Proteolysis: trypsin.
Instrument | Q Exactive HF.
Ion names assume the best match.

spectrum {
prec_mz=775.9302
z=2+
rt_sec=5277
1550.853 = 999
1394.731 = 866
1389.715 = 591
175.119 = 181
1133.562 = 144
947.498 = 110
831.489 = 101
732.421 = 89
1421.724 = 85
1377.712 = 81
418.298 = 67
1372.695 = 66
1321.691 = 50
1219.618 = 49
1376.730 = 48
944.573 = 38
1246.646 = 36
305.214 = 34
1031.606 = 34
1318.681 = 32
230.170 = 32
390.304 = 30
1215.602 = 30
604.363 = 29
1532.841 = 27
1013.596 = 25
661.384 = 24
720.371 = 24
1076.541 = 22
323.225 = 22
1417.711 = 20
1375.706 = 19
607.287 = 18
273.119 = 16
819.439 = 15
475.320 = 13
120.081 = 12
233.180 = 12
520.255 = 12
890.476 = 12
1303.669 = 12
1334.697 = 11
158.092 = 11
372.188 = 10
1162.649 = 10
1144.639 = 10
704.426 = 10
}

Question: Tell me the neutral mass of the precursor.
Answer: In daltons, 1549.846, from (m/z − 1.00728) × 2.

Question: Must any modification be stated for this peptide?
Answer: Yes - a TMTpro tag on the N-terminus.

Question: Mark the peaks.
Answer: y1+ +R 175.12, y4+ +MVD 520.26, y5+ +S 607.29, y6+ +L 720.37, y7+ +V 819.44, y8+ +A 890.48, y9+ +G 947.50, y10+ +E 1076.54, y11+ +G 1133.56, b1+ +(+304.21)-L 418.30, b2+ +G 475.32, b3+ +E 604.36, b4+ +G 661.38, b5+ +A 732.42, b6+ +V 831.49, b7+ +L 944.57, b8+ +S 1031.61, b9+ +M 1162.65, b11+ +VD 1376.73, y1-NH3+ 158.09, y2-NH3+ 273.12, y3-NH3+ 372.19, b8-H2O+ 1013.60, b9-H2O+ 1144.64, a1+ 390.30, a5+ 704.43, precursor+ 1550.85, whole tag 305.21

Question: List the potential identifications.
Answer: (+304.21)-LGEGAVLSMVDR [0.99]

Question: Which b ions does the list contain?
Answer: b1, b2, b3, b4, b5, b6, b7, b8, b9 and b11.

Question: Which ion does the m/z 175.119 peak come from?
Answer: The peak at m/z 175.119 is the ion y1+, which here means the last residue (R), charge 1+.